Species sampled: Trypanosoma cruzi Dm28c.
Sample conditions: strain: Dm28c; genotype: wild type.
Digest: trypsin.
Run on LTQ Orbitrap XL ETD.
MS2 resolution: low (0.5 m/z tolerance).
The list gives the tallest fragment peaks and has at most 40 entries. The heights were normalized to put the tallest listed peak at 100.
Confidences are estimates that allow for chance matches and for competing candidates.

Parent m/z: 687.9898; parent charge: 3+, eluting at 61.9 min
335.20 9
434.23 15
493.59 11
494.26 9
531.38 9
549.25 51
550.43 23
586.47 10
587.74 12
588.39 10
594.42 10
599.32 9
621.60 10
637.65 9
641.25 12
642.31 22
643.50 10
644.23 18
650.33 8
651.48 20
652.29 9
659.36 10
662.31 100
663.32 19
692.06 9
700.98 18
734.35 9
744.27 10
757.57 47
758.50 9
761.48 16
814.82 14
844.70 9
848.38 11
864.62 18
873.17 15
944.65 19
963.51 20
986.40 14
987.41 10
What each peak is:
  335.20 y2 +C(+57.02)R
  434.23 y3 +V
  549.25 y4 +D
  662.31 y5 +L
  761.48 y6 +V
  848.38 y7 +S
  963.51 y8 +D
  744.27 b7
  986.40 b9 +EL
  700.98 b13(2+)
  757.57 b14(2+) +L
  814.82 b15(2+) +D
  864.62 b16(2+) +V
  944.65 b17(2+) +C(+57.02)
  642.31 b12-H2O(2+)
  663.32 y5 13C
  987.41 b9 13C
Leading candidate: (+27.99)-GHYTEGAELIDSVLDVC(+57.02)R
P(correct): 45%
Competing matches: GHYT(+27.99)EGAELIDSVLDVC(+57.02)R (confidence 30%); another sequence or form (confidence 25%)
The site of the modification is ambiguous.
Observed mass: 2060.948 Da